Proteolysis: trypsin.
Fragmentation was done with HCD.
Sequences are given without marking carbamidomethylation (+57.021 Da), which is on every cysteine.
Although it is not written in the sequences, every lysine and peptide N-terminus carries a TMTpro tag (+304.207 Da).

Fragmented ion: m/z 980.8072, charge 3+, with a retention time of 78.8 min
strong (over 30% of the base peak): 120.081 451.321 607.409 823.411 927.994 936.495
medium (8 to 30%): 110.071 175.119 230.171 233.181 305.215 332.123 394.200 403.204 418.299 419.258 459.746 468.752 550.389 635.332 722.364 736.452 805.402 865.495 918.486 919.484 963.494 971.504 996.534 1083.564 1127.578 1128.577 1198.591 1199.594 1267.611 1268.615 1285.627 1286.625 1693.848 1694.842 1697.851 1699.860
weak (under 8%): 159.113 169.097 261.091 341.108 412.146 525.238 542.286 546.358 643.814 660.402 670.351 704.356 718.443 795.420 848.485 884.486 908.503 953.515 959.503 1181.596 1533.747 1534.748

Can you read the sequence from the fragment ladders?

At charge 3+, a precursor m/z of 980.8072 gives a neutral mass of 2939.400 Da.

In the y series, reading runs from the C-terminus and begins at water plus a proton (19.018):
y1 451.321: +432.303 = K(+304.21)
y2 550.389: +99.068 = V
y3 607.409: +57.020 = G
y4 736.452: +129.043 = E
y5 865.495: +129.043 = E
y6 996.534: +131.039 = M
y7 1127.578: +131.044 = M
MH+ exceeds the last y ion by 1812.83, corresponding to a gap that this step does not resolve

In the b series, reading runs from the N-terminus and begins at a proton (1.007):
b1 419.258: +418.251 = N with the terminal +304.21
b3 635.332: +216.074 = possibly D + T, or E + S
b4 722.364: +87.032 = S
b5 823.411: +101.047 = T
b6 936.495: +113.084 = L/I
b7 1083.564: +147.069 = F
b8 1198.591: +115.027 = D
b9 1285.627: +87.036 = S

From b 1285.627, y 1127.578 and the neutral mass: 528.21 = a gap that this step does not resolve

Together the steps give N<gap 216.074>STLFDS<gap 528.21>MMEEGVK, with each open stretch written as its mass. I and L are not distinguished.

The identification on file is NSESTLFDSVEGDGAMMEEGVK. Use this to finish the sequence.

SE weighs 216.075, for the gap of 216.074.
VEGDGA weighs 528.218, for the gap of 528.21.
Its calculated mass is 2939.403 Da, and the precursor gives 2939.400.

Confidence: very high
Peak identities: 451.321 y1, 550.389 y2, 607.409 y3, 736.452 y4, 865.495 y5, 996.534 y6, 1127.578 y7, 419.258 b1, 635.332 b3, 722.364 b4, 823.411 b5, 936.495 b6, 1083.564 b7, 1198.591 b8, 1285.627 b9, 718.443 y4-18, 1181.596 y8-17, 704.356 b4-18, 805.402 b5-18, 918.486 b6-18, 1267.611 b9-18, 795.420 a5, 908.503 a6, 261.091 internal ME, 120.081 immonium F, 305.215 cleaved tag, 919.484 b6-18 isotope, 1128.577 y7 isotope, 1199.594 b8 isotope, 1268.615 b9-18 isotope, 1286.625 b9 isotope